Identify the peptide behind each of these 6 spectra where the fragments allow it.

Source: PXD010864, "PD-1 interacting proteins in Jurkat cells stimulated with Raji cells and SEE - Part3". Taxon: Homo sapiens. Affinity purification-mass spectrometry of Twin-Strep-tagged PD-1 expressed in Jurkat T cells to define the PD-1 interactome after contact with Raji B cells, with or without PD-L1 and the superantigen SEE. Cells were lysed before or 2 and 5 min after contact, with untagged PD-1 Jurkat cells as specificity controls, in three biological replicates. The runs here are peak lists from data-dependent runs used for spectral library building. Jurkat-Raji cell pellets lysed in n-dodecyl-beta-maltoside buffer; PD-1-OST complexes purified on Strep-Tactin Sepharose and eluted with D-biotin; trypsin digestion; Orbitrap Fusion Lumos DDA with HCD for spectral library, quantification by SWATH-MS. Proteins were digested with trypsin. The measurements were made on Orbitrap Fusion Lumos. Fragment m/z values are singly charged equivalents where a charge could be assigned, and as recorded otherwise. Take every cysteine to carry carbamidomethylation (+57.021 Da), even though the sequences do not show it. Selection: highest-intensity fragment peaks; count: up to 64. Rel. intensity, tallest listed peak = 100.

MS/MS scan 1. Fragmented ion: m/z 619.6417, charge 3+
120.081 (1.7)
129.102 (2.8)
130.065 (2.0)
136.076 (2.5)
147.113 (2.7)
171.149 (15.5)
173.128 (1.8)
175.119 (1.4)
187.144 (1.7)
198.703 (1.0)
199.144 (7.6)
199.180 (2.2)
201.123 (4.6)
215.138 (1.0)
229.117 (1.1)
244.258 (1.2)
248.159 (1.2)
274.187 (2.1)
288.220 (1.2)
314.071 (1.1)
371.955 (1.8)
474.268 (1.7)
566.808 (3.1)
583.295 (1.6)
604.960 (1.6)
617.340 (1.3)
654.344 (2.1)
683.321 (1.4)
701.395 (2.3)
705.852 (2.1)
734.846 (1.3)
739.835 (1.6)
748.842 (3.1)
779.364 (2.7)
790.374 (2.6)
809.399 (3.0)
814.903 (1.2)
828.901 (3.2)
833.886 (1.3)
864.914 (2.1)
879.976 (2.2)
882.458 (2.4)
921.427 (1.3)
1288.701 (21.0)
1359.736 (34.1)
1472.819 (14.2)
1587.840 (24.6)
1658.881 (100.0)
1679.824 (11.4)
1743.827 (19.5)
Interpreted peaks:
- 147.113: y1 +K
- 248.159: y2 +T
- 705.852: y14 2+
- 779.364: y15 2+ +M[Oxidation]
- 828.901: y16 2+ +V
- 1743.827: y17 +S
- 201.123: b2 +IS
- 129.102: y1-H2O
- 1679.824: y17-CH4SO
- 173.128: a2
Best match: ISVM[Oxidation]GGEQAANVLATITK plus a calcium ion in place of two protons (+37.947 Da), site not determined
ID confidence: 0.40
Next best: something else, 0.60
Precursor neutral mass: 1855.903 Da

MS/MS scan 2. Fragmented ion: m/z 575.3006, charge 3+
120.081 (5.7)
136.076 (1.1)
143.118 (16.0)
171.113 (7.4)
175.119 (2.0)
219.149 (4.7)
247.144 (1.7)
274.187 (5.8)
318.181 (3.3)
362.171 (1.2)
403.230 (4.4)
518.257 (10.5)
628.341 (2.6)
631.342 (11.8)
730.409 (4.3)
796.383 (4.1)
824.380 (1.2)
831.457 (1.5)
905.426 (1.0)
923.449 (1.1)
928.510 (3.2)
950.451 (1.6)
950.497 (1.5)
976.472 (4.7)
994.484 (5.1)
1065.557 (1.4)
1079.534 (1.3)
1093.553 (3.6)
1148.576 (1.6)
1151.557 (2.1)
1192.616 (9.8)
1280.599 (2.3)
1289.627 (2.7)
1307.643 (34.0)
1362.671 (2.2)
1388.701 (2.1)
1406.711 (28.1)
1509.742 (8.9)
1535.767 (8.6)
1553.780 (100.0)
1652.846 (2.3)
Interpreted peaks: -
Best match: no confident match
Precursor neutral mass: 1722.880 Da

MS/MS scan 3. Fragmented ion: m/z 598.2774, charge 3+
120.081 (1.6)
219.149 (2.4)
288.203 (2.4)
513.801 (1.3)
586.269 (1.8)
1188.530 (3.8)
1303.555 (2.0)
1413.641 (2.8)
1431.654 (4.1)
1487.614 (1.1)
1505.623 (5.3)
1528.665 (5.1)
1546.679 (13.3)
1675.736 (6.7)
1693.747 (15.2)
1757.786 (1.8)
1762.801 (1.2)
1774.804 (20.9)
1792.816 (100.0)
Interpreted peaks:
- 288.203: y2 +LR
- 1303.555: y12
- 1431.654: y13 +K
- 1546.679: y14 +D
- 1693.747: y15 +F
- 1505.623: b14
- 1413.641: y13-H2O
- 1528.665: y14-H2O
- 1675.736: y15-H2O
- 1487.614: b14-H2O
- 219.149: a2
- 1792.816: parent
- 120.081: F immonium
Best match: VFDKDGNGYISAAELR and a calcium ion in place of two protons (+37.947 Da), position not fixed by the fragments
ID confidence: 0.40
Next best: something else, 0.60
Precursor neutral mass: 1791.810 Da

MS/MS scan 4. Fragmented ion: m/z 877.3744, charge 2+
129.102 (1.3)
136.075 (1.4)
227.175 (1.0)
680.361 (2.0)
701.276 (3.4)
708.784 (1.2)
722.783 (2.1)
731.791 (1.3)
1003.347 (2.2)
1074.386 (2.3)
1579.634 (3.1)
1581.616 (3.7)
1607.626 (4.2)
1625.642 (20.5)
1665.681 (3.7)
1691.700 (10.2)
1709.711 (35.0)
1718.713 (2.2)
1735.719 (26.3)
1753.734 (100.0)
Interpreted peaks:
- 680.361: y6
- 1003.347: b9
- 1074.386: b10 +A
- 1607.626: b15
- 129.102: y1-H2O
- 1579.634: a15
- 1753.734: parent
- 136.075: Y immonium
Best match: SAVGFNEMEAPTTAYK with a calcium ion in place of two protons (+37.947 Da); the site is not settled
ID confidence: 0.40
Next best: something else, 0.60
Precursor neutral mass: 1752.734 Da

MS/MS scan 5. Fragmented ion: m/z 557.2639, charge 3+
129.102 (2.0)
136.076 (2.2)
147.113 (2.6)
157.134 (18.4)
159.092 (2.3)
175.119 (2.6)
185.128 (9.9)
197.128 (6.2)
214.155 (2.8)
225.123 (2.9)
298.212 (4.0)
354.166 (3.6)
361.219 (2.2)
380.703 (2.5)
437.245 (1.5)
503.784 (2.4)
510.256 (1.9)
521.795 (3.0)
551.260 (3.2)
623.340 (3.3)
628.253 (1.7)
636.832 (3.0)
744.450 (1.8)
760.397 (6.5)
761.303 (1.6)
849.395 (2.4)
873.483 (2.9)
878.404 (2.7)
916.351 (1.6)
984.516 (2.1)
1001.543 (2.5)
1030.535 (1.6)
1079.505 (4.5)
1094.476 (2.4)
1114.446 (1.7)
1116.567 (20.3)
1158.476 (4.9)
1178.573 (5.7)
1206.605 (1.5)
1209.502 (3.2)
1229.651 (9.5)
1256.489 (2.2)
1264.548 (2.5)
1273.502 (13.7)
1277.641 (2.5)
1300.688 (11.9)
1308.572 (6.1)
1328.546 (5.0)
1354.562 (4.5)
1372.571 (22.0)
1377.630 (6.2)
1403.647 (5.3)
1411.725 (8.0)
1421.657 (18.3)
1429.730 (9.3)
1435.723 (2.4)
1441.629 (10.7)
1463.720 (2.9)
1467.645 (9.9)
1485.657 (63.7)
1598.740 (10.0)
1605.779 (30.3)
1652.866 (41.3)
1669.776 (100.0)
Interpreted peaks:
- 175.119: y1 +R
- 361.219: y3 +SV
- 878.404: y8
- 1158.476: y10 +LE[Cation:Ca]
- 1273.502: y11 +D
- 1372.571: y12 +V
- 1485.657: y13 +L
- 1598.740: y14 +I
- 185.128: b2 +AI
- 298.212: b3 +L
- 1094.476: y10-CH4SO
- 1209.502: y11-CH4SO
- 628.253: y11-H2O 2+
- 1308.572: y12-CH4SO
- 1354.562: y12-H2O
- 1421.657: y13-CH4SO
- 1467.645: y13-H2O
- 157.134: a2
- 551.260: parent-H2O 3+
- 1669.776: parent
Best match: AILVDLEPGTM[Oxidation]DSVR with a calcium ion in place of two protons (+37.947 Da) (unlocalised)
ID confidence: 0.90
Precursor neutral mass: 1668.770 Da

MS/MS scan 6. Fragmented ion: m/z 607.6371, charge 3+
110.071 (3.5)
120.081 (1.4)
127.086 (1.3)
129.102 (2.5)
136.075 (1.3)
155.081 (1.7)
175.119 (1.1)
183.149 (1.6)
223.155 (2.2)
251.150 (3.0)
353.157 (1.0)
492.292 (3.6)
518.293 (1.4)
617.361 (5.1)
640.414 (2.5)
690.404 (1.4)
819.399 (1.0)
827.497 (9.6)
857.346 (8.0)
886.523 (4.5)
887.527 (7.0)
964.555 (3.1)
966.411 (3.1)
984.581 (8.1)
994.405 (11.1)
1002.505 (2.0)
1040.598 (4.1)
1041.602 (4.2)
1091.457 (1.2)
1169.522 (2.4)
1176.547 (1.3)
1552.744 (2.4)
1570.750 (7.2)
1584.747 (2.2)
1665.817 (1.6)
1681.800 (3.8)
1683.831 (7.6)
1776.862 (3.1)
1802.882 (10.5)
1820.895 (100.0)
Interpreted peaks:
- 175.119: y1 +R
- 518.293: y4 +ETL
- 617.361: y5 +V
- 827.497: y7 +PI
- 964.555: y8 +H
- 1570.750: y13
- 1683.831: y14 +L
- 251.150: b2 +HL
- 857.346: b7
- 994.405: b8 +H
- 1091.457: b9 +P
- 1552.744: y13-H2O
- 1665.817: y14-H2O
- 223.155: a2
- 966.411: a8
- 1820.895: parent
- 110.071: H immonium
Best match: HLEINPDHPIVETLR plus a calcium ion in place of two protons (+37.947 Da), site not determined
ID confidence: 0.90
Species: Homo sapiens
Precursor neutral mass: 1819.889 Da